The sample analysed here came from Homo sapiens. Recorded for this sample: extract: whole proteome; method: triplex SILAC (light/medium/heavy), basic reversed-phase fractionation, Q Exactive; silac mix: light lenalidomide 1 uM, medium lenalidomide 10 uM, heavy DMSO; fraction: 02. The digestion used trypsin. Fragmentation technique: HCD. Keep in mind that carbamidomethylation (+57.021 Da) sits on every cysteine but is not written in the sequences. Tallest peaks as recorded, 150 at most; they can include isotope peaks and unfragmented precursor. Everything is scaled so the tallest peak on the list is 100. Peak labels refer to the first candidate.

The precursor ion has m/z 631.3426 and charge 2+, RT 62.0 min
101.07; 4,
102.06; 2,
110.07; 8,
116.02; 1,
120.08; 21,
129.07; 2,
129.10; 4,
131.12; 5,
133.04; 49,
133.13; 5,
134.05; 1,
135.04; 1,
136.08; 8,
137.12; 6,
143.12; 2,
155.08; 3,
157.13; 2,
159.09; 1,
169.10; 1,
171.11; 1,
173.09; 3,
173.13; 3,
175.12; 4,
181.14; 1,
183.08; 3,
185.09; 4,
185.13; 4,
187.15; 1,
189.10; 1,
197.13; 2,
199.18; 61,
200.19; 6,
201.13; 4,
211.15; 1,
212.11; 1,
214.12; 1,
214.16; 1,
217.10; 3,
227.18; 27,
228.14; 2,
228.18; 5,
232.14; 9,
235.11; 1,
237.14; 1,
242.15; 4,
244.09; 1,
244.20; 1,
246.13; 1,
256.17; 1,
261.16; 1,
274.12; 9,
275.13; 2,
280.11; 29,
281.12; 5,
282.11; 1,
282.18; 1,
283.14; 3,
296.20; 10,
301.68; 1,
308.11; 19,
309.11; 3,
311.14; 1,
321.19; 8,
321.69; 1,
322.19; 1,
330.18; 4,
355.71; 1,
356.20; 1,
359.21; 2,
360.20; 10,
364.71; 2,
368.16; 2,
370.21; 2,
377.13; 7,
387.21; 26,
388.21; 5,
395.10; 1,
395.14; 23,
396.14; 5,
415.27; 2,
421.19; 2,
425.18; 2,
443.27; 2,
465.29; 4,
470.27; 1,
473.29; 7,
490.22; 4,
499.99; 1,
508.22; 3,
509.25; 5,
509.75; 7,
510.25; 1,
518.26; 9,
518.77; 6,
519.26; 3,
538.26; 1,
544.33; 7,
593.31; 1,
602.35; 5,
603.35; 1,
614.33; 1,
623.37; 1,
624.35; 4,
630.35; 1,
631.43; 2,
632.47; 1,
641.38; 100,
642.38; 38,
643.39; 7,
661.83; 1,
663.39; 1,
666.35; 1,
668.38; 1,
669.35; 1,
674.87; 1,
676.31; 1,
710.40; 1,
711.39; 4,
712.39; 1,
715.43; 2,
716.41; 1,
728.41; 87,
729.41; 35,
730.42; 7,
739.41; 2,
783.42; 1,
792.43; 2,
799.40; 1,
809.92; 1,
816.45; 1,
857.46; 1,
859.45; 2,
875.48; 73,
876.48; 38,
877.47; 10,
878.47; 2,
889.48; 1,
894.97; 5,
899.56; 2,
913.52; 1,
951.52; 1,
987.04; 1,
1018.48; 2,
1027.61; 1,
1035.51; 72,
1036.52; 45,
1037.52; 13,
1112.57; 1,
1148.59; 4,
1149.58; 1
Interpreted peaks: 101.07 immonium Q, 120.08 immonium F, 133.04 immonium C(cam), 134.05 immonium C(cam) 13C, 157.13 internal-AL-CO, 169.10 internal-PA, 175.12 y1, 185.09 internal-SP, 185.13 internal-AL, 199.18 a2, 200.19 a2 13C, 214.16 internal-LQ-CO, 217.10 internal-FS-H2O, 227.18 b2, 228.18 b2 13C, 232.14 y2, 235.11 internal-FS, 242.15 internal-LQ, 246.13 internal-LC-CO, 274.12 internal-LC, 275.13 internal-LC 13C, 280.11 internal-CF-CO, 281.12 internal-CF-CO 13C, 282.18 internal-PAL, 308.11 internal-CF, 309.11 internal-CF 13C, 321.19 y6++, 321.69 y6++ 13C, 355.71 y7-H2O++, 356.20 y7-NH3++, 359.21 a3, 360.20 y3, 364.71 y7++, 370.21 internal-ALQG, 377.13 internal-CFS-H2O, 387.21 b3, 388.21 b3 13C, 395.14 internal-CFS, 396.14 internal-CFS 13C, 421.19 internal-LCF, 473.29 y4, 508.22 internal-LCFS, 509.25 y9-H2O++, 509.75 y9-NH3++, 518.26 y9++, 518.77 y9++ 13C, 519.26 y9++ 13C2, 544.33 y5, 624.35 y6-NH3, 641.38 y6, 642.38 y6 13C, 643.39 y6 13C2, 710.40 y7-H2O, 711.39 y7-NH3, 712.39 y7-NH3 13C, 728.41 y7, 729.41 y7 13C, 730.42 y7 13C2, 857.46 y8-H2O, 875.48 y8, 876.48 y8 13C, 1018.48 y9-NH3, 1035.51 y9, 1036.52 y9 13C, 1037.52 y9 13C2, 1148.59 y10
What it could be:
1. LLCFSPALQGR [99%]
PTMs: only the fixed ones | Chemical formula: C56H92N16O15S | Calculated monoisotopic mass: 1260.6649 Da | Mass error: +4.6 ppm | Matched intensity: 84% | Bond coverage: 10 of 10 | Species: Homo sapiens | Neutral mass: 1260.671 Da | Residues whose order the peaks leave open: none